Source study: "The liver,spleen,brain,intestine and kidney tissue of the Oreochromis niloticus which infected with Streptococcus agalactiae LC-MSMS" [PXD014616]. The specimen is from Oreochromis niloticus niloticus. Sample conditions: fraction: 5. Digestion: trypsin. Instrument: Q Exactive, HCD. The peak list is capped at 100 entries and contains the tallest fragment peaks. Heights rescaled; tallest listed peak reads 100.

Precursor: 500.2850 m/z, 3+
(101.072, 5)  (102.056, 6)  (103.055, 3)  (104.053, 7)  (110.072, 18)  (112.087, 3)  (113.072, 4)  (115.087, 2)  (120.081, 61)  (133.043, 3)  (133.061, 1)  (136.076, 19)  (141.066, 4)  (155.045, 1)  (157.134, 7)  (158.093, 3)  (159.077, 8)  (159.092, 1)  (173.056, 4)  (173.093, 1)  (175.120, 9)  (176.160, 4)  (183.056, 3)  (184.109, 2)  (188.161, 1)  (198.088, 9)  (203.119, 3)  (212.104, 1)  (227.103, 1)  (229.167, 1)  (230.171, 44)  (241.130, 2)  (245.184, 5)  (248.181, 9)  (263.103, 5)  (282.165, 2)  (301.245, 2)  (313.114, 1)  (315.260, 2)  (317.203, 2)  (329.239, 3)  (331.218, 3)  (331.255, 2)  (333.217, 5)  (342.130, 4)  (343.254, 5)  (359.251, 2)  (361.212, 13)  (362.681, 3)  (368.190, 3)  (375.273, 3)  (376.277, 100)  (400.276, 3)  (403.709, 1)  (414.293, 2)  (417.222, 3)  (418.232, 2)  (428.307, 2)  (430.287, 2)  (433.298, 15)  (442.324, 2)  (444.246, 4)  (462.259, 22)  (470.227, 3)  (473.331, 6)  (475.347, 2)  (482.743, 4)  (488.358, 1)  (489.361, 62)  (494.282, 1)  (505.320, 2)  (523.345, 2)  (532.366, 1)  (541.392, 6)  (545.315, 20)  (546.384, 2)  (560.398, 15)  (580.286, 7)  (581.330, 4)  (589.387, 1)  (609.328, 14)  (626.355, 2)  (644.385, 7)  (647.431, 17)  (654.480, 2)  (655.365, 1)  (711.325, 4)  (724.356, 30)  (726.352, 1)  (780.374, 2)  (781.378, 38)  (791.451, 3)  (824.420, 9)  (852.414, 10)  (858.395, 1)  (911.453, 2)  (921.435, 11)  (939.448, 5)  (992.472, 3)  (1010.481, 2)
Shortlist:
1. [TMT6plex]-MTFDGASALK[TMT6plex]: 99%
PTMs: a TMT 6/10/11-plex tag on the N-terminus and a TMT 6/10/11-plex tag on K10; Chemical formula: C61[13C]8H113N13[15N]2O19S; Calculated monoisotopic mass: 1497.8267 Da; Bond coverage: 9 of 9; Observed mass: 1497.833 Da; Order not shown by the fragments: none
Peaks accounted for:
104.053	imm M
120.081	imm F
141.066	int AS-H2O
159.077	int AS
173.056	int DG
230.171	cleaved tag
245.184	y2 2+
263.103	int FD
333.217	a1
359.251	y1-NH3
361.212	b1
376.277	y1
444.246	b2-H2O
462.259	b2
489.361	y2
494.282	p-H2O 3+
560.398	y3
581.330	a3
609.328	b3
647.431	y4
724.356	b4
781.378	b5
824.420	a6
852.414	b6
911.453	a7
921.435	b7-H2O
939.448	b7
992.472	b8-H2O
1010.481	b8